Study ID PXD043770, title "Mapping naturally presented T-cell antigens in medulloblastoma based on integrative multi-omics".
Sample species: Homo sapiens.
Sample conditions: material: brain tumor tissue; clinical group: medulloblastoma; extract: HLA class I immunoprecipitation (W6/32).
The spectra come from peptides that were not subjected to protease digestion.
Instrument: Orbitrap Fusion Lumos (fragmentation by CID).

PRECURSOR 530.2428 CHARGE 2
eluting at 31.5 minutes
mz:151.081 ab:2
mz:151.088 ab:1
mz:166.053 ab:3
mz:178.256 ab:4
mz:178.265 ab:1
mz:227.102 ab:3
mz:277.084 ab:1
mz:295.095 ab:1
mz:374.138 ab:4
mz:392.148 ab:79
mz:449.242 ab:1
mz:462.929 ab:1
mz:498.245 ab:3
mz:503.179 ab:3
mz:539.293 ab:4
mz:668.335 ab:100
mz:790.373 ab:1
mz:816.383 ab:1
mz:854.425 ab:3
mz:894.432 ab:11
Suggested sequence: GPDRLEPEM[Oxidation]
Match probability: 0.99
Modifications: oxidation on M9
Molecular formula: C43H70N12O17S
Calculated mass: 1058.4703 Da
Cleavages seen: 5 of 8
Protein: NGFI-A-binding protein 2 (NAB2, Q15742)
Residues: 233-241
Organism: Homo sapiens
Neutral mass: 1058.471 Da
Stretches of unproven order: G1-D3, R4-L5
Fragment assignments: b6+ 668.335 | y3+ 392.148 | b8+ 894.432 | y3-H2O+ 374.138 | b5+ 539.293 | parent-CH4SO++ 498.245 | y4-H2O+ 503.179 | int. EP 227.102 | y1+ 166.053 | y2+ 295.095 | y6+ 790.373 | y2-H2O+ 277.084